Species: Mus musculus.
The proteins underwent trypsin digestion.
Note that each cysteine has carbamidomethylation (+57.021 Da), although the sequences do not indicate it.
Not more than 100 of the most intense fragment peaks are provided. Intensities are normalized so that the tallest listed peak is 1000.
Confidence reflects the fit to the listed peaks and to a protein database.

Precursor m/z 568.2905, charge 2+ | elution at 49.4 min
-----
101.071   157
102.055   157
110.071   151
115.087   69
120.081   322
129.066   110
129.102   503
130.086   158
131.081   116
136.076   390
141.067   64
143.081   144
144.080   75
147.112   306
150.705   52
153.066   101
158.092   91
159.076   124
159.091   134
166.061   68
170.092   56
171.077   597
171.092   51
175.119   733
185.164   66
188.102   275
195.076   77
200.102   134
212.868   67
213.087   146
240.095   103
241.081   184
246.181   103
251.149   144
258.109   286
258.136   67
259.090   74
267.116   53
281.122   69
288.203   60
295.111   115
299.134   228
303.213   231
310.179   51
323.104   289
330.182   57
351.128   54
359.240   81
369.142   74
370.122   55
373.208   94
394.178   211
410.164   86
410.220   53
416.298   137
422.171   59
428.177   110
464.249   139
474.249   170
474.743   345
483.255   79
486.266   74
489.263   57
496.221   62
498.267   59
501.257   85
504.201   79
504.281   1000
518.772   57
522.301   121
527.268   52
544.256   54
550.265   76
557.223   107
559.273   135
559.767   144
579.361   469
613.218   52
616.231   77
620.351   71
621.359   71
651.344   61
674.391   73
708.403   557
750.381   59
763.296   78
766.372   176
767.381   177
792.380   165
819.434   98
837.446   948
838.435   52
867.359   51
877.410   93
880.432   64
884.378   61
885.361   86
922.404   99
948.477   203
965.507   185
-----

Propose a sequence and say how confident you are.
[Formyl]-AAQEEYIKR - 85%

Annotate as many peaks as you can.
837.446 y6, 175.119 y1, 171.077 b2, 708.403 y5, 579.361 y4, 136.076 immonium Y, 474.743 y7-17^2+, 258.109 int. QE, 303.213 y2, 299.134 b3, 948.477 y7-17, 965.507 y7, 241.081 int. EE-18, 474.249 y7-18^2+, 101.071 immonium Q, 102.055 immonium E, 143.081 a2, 416.298 y3, 200.102 int. AQ, 428.177 b4, 557.223 b5, 153.066 b2-18, 819.434 y6-18, 158.092 y1-17, 410.164 b4-18, 483.255 y7^2+, 259.090 int. EE, 281.122 b3-18, 518.772 y8^2+, 410.220 y6-18^2+

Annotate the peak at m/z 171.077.
Ion b2 is the peak at m/z 171.077: the first 2 residues (AA), charge 1+.

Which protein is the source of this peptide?
Fructose-bisphosphate aldolase A (Aldoa, P05064), residues 323 to 331; it is shared, with other genes numbering 1.

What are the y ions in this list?
y1, y2, y3, y4, y5, y6, y7 and y8.

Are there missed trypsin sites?
The sequence shows 1: after K8.